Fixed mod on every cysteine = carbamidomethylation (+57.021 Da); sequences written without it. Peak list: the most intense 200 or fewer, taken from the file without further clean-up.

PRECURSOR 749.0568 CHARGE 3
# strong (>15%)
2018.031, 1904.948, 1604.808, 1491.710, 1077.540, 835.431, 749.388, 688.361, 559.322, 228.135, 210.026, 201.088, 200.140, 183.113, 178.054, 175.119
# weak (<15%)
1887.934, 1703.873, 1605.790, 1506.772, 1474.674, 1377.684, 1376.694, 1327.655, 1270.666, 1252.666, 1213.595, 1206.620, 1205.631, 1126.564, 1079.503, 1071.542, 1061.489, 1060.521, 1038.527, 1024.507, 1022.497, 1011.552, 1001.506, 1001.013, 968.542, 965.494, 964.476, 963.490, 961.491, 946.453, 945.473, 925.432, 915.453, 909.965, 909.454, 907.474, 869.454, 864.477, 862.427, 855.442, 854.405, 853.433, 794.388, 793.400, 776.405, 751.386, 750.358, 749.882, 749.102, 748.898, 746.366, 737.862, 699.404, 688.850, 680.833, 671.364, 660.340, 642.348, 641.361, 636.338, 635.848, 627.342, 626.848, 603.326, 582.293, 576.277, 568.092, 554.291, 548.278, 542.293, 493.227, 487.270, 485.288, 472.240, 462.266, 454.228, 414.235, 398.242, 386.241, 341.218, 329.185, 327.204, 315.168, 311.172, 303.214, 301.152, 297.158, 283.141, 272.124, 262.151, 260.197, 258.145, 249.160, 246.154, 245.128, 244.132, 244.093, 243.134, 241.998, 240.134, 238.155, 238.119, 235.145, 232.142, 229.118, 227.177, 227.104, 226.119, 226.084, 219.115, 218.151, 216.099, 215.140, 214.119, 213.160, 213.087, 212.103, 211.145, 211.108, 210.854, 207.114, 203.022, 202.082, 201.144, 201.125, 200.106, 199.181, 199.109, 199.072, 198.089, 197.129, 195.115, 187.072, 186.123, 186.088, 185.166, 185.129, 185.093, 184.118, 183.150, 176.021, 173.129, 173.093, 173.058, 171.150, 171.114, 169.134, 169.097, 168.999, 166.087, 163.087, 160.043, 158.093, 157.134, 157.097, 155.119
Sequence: NIISNVLDGNKNQFEPSISR 99%
Elemental formula: C96H157N29O33
Precursor error: -0.6 ppm
Backbone bonds with an ion: 17 of 19
Measured neutral mass: 2244.149 Da
Ions assigned: 157.097 = int(PS-CO), 158.093 = y(1)-NH3+, 173.058 = int(DG), 173.129 = int(IS-CO), 175.119 = y(1)+, 183.113 = int(IS-H2O), 184.118 = int(IS-H2O) isotope, 185.093 = int(PS), 185.166 = int(VL-CO), 186.123 = int(NV-CO), 199.109 = int(EP-CO), 199.181 = int(II-CO), 200.140 = a(2)+, 201.125 = int(IS), 201.144 = a(2)+ isotope, 202.082 = int(SN), 211.108 = b(2)-NH3+, 213.160 = int(VL), 214.119 = int(NV), 227.104 = int(EP), 227.177 = int(II), 228.135 = b(2)+, 229.118 = int(LD), 262.151 = y(2)+, 283.141 = int(SNV-H2O), 297.158 = int(ISN-H2O), 301.152 = int(SNV), 315.168 = int(ISN), 327.204 = int(NVL), 341.218 = b(3)+, 414.235 = int(ISNV), 462.266 = y(4)+, 542.293 = b(5)+, 559.322 = y(5)+, 641.361 = b(6)+, 660.340 = y(11)++, 688.361 = y(6)+, 688.850 = y(12)++, 746.366 = y(13)++, 794.388 = y(14)-NH3++, 835.431 = y(7)+, 909.454 = y(16)++, 945.473 = y(8)-H2O+, 963.490 = y(8)+, 1001.013 = y(18)-NH3++, 1001.506 = y(18)-NH3++ isotope, 1077.540 = y(9)+, 1205.631 = y(10)+, 1376.694 = y(12)+, 1491.710 = y(13)+, 1604.808 = y(14)+, 1703.873 = y(15)+, 1887.934 = y(17)-NH3+, 1904.948 = y(17)+, 2018.031 = y(18)+

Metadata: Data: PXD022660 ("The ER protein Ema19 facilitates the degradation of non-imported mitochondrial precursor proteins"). The study covers Chlamydomonas reinhardtii and Saccharomyces cerevisiae. The digest was prepared with trypsin. For these measurements the instrument was Q Exactive HF. Where isotope peaks gave a fragment's charge, it was converted to its singly charged m/z.